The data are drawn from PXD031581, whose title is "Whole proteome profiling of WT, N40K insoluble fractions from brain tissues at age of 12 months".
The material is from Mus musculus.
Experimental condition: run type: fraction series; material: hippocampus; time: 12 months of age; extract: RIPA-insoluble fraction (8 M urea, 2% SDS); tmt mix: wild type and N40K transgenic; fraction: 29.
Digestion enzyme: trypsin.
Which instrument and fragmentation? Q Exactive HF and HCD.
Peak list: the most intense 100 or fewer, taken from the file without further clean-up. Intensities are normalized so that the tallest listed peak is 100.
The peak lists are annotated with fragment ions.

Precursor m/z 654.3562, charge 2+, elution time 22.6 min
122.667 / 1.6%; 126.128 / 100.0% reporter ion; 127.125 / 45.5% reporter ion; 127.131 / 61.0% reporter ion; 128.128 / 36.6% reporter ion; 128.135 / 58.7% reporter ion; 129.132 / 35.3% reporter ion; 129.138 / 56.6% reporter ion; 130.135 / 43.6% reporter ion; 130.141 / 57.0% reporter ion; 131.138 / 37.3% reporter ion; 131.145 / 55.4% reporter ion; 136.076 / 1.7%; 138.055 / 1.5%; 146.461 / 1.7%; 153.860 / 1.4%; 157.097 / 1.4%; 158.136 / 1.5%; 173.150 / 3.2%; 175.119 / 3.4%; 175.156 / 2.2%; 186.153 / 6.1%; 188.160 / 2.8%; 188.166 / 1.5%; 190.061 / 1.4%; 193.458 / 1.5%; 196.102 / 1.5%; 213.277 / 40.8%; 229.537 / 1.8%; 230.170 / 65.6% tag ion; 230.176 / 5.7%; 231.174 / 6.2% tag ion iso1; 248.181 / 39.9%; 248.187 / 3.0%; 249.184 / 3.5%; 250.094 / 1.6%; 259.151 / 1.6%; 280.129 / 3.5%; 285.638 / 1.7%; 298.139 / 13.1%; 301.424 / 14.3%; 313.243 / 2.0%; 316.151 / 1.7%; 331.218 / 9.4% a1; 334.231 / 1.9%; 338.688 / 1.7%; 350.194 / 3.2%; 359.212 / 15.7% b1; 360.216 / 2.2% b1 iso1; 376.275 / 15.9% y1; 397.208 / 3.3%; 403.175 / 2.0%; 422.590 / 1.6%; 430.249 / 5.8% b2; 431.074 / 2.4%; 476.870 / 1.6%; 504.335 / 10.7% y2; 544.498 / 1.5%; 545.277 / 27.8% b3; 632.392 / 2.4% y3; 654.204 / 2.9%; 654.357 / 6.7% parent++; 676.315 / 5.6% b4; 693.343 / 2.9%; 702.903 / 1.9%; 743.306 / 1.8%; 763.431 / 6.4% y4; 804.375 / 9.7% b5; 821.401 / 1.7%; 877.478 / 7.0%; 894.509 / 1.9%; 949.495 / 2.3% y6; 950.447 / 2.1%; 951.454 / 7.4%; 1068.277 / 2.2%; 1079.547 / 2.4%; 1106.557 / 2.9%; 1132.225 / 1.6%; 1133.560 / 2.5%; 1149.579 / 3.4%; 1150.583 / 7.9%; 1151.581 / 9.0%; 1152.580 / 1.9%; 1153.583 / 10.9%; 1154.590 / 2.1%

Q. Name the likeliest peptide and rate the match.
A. (tmt)-EADMQQK(tmt) 99%

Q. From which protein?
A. Cytoplasmic dynein 1 intermediate chain 1 (Dync1i1, O88485), residues 36 to 42.

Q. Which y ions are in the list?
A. y1, y2, y3, y4 and y6.